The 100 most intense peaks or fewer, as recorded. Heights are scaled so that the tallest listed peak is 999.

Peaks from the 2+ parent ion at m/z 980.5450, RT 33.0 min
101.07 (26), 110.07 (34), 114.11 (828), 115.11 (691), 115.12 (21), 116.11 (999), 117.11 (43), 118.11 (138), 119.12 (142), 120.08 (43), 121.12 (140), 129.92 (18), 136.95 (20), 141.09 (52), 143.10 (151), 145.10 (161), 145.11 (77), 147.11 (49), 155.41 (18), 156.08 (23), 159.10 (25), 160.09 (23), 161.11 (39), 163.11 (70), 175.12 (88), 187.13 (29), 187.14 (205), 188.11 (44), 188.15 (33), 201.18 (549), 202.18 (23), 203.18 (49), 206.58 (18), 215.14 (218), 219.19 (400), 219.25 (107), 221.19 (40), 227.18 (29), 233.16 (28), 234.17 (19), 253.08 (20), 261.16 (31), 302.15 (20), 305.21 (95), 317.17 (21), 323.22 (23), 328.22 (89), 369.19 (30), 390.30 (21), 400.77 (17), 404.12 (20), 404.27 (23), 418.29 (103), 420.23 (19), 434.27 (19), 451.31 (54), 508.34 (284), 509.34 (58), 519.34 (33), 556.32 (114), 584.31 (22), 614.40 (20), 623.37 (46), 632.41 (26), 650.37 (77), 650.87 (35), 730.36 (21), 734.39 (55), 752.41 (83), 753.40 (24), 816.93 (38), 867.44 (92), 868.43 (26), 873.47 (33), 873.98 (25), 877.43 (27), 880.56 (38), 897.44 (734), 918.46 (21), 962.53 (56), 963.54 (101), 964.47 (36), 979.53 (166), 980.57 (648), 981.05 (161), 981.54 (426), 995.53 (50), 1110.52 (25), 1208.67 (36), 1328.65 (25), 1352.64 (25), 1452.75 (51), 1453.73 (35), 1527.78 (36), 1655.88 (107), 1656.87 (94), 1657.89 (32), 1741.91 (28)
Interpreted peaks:
451.31,y1+
508.34,y2+
623.37,y3+
752.41,y4+
867.44,y5+
650.37,y6++
816.93,y9++
873.47,y10++
215.14,b2+
328.22,b3+
1208.67,b8+
1452.75,b10+
734.39,y4-H2O+
187.14,a2+
305.21,cleaved tag
114.11,reporter ion
115.11,reporter ion
115.12,reporter ion
116.11,reporter ion
117.11,reporter ion
118.11,reporter ion
119.12,reporter ion
121.12,reporter ion
188.15,a2+ isotope
509.34,y2+ isotope
650.87,y6++ isotope
Putative peptide: TILFADK(itraq8)DEDGK(itraq8)
Chance of being right: 0.99
Molecular formula: C73[13C]14H142N20[15N]2O28
Explained intensity: 44%
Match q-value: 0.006
Protein match: Calcineurin subunit B (C7M84_003325, A0A3R7QTN8)
Position in protein: 128-139
Protein's organism: Penaeus vannamei
Neutral mass: 1959.075 Da

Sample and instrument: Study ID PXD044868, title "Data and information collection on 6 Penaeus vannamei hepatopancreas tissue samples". Species: Penaeus vannamei. Experimental condition: material: hepatopancreas; treatment: white spot syndrome virus infection; time: 12 h post infection. The digest was prepared with trypsin. Which instrument? Q Exactive HF.